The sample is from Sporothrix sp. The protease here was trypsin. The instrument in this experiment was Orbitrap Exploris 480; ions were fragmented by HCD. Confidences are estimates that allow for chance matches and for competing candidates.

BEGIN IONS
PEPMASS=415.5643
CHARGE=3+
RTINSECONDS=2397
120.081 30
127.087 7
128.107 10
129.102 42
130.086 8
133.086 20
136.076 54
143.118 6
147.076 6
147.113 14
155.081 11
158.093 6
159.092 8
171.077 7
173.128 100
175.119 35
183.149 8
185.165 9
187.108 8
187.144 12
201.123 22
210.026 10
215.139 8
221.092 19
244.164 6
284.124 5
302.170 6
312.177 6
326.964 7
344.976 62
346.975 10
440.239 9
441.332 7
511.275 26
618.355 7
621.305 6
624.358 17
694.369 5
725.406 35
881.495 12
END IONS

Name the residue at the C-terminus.
It is arginine (R).

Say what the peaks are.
{"136.076": "immonium Y", "158.093": "y1-NH3", "173.128": "a2", "175.119": "y1", "187.144": "internal TL-CO", "201.123": "b2", "215.139": "internal TL", "221.092": "internal YG", "312.177": "y2", "440.239": "y3", "511.275": "y4", "624.358": "y5", "725.406": "y6", "881.495": "y8"}

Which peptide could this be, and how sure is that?
TVYGVTLAQHR (secure, 99%)

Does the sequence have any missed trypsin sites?
None were missed.

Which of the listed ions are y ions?
y1, y2, y3, y4, y5, y6 and y8.

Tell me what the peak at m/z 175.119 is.
The ion observed at m/z 175.119 is y1. It represents the last residue (R), charge 1+.